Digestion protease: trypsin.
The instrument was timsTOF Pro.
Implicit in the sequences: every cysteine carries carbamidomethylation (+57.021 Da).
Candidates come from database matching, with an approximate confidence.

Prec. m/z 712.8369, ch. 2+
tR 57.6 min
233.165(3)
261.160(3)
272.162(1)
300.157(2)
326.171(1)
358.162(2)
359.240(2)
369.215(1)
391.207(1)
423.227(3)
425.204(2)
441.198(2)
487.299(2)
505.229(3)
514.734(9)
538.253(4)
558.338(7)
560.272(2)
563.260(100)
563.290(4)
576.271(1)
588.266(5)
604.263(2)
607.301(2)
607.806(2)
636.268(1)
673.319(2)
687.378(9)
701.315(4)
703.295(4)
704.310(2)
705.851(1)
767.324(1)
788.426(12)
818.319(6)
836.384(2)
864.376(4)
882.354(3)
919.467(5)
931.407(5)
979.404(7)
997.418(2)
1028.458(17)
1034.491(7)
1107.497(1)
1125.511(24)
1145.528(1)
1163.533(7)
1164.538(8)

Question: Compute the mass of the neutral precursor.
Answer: Mass (neutral) 1423.659 Da, computed as (m/z − 1.00728) × 2.

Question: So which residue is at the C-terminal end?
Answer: Lysine [K].

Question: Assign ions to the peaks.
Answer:
* 425.204 = y3 +YDK
* 588.266 = y4 +Y
* 703.295 = y5 +D
* 818.319 = y6 +D
* 931.407 = y7 +L
* 1028.458 = y8 +P
* 514.734 = y8++
* 1125.511 = y9 +P
* 563.260 = y9++
* 300.157 = b3 +EGI
* 1163.533 = b10
* 1107.497 = y9-H2O
* 1145.528 = b10-H2O
* 272.162 = a3
* 326.171 = int PLD
* 423.227 = int PPLD
* 441.198 = int PLDD
* 538.253 = int PPLDD
* 604.263 = int PLDDY
* 701.315 = int PPLDDY
* 767.324 = int PLDDYY
* 1164.538 = b10 iso1

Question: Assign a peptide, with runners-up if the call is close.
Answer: EGIPPLDDYYDK
How sure: 99%

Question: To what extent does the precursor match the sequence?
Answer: Against the calculated m/z of 712.8326, the error is +6.0 ppm.